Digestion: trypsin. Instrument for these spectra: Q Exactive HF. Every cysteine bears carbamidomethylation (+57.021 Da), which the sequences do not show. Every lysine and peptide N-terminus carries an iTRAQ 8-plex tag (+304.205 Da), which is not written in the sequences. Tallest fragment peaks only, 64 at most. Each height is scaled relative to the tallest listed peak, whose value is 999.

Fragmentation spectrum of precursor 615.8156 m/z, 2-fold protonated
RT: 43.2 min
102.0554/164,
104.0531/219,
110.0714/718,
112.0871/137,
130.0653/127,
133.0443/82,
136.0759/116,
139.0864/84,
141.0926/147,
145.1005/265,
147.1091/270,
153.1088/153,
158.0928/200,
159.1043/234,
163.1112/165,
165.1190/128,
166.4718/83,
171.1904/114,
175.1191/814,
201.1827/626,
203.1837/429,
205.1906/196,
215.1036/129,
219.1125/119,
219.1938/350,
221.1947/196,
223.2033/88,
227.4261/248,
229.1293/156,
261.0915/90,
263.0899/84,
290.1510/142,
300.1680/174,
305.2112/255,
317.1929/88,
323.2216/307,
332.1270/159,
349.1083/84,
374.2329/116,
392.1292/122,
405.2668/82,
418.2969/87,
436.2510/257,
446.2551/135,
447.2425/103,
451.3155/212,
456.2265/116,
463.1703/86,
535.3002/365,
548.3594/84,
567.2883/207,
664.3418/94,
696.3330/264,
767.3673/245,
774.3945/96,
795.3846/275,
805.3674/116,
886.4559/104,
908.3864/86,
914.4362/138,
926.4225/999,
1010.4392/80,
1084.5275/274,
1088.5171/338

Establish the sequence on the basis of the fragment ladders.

The 2+ precursor at m/z 615.8156 corresponds to a neutral mass of 1229.617 Da.

Here is the y series, read from the C-terminus and starting from water plus a proton (19.018):
y1 175.1191: +156.1013 = R
y3 317.1929: +142.0738 = a gap consistent with A + A
y5 535.3002: +218.1073 = a gap that could be A + F
y6 664.3418: +129.0416 = E
y7 795.3846: +131.0428 = M
Subtract the last y ion from the whole peptide (MH+): 435.24 = M with the terminal +304.21

b ladder, starting at 1.007 for a proton, read from the N-terminus:
b1 436.2510: +435.2437 = M with the terminal +304.21
b2 567.2883: +131.0373 = M
b3 696.3330: +129.0447 = E
b4 767.3673: +71.0343 = A
b5 914.4362: +147.0689 = F
From: last b ion; to: whole peptide (MH+ - H2O); difference: 298.18 = a stretch of undetermined residues

Result: MMEAF[gap 142.0738]R, incomplete where a mass is shown.

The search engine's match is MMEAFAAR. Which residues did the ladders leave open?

Gap 142.0738 -> AA (142.074)
Peptide mass: 1229.620 Da (calculated).

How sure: 99%
Fragment assignments: [(102.0554, "imm(E)"), (104.0531, "imm(M)"), (112.0871, "imm(R-NH3)"), (158.0928, "y1-NH3"), (175.1191, "y1"), (229.1293, "y2-NH3"), (290.1510, "internal-AFA"), (300.1680, "y3-NH3"), (305.2112, "intact tag"), (317.1929, "y3"), (332.1270, "internal-MEA"), (436.2510, "b1"), (447.2425, "y4-NH3"), (535.3002, "y5"), (567.2883, "b2"), (664.3418, "y6"), (696.3330, "b3"), (767.3673, "b4"), (795.3846, "y7"), (914.4362, "b5")]